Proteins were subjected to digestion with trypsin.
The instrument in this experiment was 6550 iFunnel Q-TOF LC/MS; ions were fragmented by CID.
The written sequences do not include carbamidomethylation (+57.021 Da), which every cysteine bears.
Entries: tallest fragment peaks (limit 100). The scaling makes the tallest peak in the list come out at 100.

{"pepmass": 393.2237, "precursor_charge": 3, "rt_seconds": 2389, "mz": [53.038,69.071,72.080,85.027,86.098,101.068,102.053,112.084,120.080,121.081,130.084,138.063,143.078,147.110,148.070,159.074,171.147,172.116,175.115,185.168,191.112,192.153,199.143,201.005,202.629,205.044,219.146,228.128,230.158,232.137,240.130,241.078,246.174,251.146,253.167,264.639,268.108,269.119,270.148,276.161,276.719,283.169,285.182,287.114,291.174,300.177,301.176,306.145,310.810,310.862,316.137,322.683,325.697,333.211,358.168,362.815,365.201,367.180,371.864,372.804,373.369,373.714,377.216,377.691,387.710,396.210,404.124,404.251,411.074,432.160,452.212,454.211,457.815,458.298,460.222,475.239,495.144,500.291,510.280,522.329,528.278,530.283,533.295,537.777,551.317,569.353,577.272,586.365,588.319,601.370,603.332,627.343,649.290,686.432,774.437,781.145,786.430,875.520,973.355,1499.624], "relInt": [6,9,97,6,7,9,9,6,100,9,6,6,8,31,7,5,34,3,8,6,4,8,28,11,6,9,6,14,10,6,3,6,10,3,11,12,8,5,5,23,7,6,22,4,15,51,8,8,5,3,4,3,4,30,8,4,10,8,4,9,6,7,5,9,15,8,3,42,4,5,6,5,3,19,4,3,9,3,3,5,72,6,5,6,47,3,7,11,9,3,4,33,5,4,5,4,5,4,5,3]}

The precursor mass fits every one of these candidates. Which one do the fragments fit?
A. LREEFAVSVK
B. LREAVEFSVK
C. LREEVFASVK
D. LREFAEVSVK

C fits best. Matching b and y ions: 5 for A, 2 for B, 11 for C and 2 for D.

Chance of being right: 0.99
Peak annotations:
y1: 147.110
y3: 333.211
y4: 404.251
y4^2+: 202.629
y5: 551.317
y5^2+: 276.161
y6^2+: 325.697
b4: 528.278
b4^2+: 264.639
b5: 627.343
b6^2+: 387.710
y1-NH3: 130.084
b2-NH3: 253.167
int AS: 159.074
int FAS: 306.145
imm V: 72.080
imm L/I: 86.098
imm F: 120.080
imm F iso1: 121.081